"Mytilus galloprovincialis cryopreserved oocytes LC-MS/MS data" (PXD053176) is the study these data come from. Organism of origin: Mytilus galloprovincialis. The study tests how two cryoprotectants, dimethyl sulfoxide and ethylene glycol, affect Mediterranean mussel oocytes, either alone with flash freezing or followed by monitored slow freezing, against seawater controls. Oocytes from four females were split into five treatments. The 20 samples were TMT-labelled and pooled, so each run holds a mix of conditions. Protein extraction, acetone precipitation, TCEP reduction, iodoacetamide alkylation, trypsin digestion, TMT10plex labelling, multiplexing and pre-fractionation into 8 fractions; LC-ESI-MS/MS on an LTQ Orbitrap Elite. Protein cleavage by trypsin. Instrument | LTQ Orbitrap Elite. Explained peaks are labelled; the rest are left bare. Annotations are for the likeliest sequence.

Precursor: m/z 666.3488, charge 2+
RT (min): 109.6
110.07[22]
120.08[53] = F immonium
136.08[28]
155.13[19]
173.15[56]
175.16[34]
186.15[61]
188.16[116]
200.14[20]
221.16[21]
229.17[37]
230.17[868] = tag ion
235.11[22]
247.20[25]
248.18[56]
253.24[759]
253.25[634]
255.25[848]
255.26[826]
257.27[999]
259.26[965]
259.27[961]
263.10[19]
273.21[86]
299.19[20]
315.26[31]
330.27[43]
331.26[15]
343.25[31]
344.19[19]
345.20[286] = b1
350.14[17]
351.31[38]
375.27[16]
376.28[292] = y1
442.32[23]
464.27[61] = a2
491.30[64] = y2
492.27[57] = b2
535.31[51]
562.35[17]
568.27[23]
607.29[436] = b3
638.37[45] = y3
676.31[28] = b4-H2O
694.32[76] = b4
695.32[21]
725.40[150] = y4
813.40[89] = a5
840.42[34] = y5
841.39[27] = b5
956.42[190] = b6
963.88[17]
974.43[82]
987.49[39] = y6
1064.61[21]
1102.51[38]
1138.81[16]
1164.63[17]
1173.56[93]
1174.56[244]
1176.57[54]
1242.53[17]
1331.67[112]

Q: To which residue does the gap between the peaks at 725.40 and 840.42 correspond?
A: For a gap of 115.02, the match is aspartate (D), with residue mass 115.03.

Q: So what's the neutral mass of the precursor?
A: A neutral mass of 1330.683 Da follows from (m/z − 1.00728) × 2.

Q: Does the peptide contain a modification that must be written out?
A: Yes, namely a TMT 6/10/11-plex tag on the N-terminus and a TMT 6/10/11-plex tag on K7.

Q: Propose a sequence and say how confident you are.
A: (+229.16)-DFDSFDK(+229.16)
Certainty: 99%

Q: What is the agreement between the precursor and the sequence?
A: Referenced to the computed m/z of 666.3478, the error is +1.5 ppm.

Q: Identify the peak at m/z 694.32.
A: That peak, m/z 694.32, is b4: the first 4 residues (DFDS), charge 1+.

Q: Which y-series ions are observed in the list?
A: y1, y2, y3, y4, y5 and y6.